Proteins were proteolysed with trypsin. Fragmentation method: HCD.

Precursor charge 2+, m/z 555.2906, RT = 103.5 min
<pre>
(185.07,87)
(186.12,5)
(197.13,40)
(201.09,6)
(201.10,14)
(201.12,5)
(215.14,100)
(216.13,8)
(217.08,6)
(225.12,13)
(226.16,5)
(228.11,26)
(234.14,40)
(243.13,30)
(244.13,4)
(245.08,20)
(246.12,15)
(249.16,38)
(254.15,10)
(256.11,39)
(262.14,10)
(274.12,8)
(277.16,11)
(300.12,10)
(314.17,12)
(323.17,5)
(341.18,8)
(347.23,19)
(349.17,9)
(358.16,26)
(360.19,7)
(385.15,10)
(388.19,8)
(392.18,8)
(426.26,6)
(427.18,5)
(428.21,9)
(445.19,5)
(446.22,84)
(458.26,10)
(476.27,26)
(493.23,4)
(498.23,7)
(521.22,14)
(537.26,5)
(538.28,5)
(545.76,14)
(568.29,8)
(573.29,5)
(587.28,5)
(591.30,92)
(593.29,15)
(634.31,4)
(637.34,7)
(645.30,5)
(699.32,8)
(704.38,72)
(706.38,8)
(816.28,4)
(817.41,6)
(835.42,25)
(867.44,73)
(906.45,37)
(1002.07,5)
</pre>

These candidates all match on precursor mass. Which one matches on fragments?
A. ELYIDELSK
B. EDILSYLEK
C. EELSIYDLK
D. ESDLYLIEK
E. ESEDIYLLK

Choose A, ELYIDELSK.

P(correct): 99%
Peak labels:
201.12: internal LS
215.14: a2+
216.13: y2-H2O+
217.08: internal DE-CO
225.12: b2-H2O+
234.14: y2+
243.13: b2+
245.08: internal DE
249.16: internal LY-CO
277.16: internal LY
347.23: y3+
358.16: internal IDE
388.19: b3-H2O+
392.18: internal YID
445.19: internal DELS
458.26: y4-H2O+
476.27: y4+
521.22: internal YIDE
573.29: y5-H2O+
591.30: y5+
634.31: b5+
704.38: y6+
867.44: y7+